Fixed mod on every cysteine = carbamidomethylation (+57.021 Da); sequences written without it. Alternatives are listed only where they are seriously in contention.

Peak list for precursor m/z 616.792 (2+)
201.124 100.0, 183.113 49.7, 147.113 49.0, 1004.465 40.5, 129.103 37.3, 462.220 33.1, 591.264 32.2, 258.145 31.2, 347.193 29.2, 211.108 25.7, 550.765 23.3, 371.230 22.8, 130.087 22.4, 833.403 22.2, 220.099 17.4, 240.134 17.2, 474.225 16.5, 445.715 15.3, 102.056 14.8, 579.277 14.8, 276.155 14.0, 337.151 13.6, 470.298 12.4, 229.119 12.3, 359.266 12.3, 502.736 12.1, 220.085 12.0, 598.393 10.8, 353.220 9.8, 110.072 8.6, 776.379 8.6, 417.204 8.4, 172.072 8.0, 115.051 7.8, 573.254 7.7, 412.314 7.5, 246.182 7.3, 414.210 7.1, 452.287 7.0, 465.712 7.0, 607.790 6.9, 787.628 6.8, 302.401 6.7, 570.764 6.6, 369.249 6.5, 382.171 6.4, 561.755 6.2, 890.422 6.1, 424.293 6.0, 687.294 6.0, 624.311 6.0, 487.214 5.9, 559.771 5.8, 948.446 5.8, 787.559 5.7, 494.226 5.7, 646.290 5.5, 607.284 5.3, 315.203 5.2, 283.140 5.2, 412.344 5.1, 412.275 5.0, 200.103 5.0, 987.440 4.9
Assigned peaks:
147.11 y1 +K
276.16 y2 +E
347.19 y3 +A
462.22 y4 +D
591.26 y5 +E
833.40 y6 +K[GG]
417.20 y6^2
474.23 y7^2 +N
1004.47 y8 +G
502.74 y8^2
229.12 b2 +EV
129.10 y1-H2O
130.09 y1-NH3
573.25 y5-H2O
465.71 y7-NH3^2
987.44 y8-NH3
494.23 y8-NH3^2
211.11 b2-H2O
382.17 b4-H2O
624.31 b5-H2O
102.06 a1
201.12 a2
258.15 a3
607.79 precursor-H2O^2
172.07 int. GN
414.21 int. GNK[GG]
487.21 int. K[GG]ED
Best candidate: EVGNK[GG]EDAEK
Probability correct: 0.99
Other possibilities: nothing close
Elemental formula: C49H81N15O22; Cleavages seen: 8 of 9; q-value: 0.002; Source protein: BRCA1-A complex subunit RAP80 (UIMC1, Q96RL1); Precursor neutral mass: 1231.569 Da; Order not fixed by the main ion series: E1-V2

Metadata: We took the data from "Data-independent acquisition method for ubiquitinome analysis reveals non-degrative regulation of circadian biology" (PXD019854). Organism: Homo sapiens. Recorded for this sample: strain: U2OS; material: cells; treatment: MG132 (proteasome inhibitor); dose: 10 µM; time: 4 h; medium: DMEM with 10% fetal bovine serum; extract: diGly (K-ε-GG) antibody enrichment; fraction: pool P1. Digested with trypsin. MS instrument: Q Exactive | fragmentation: HCD.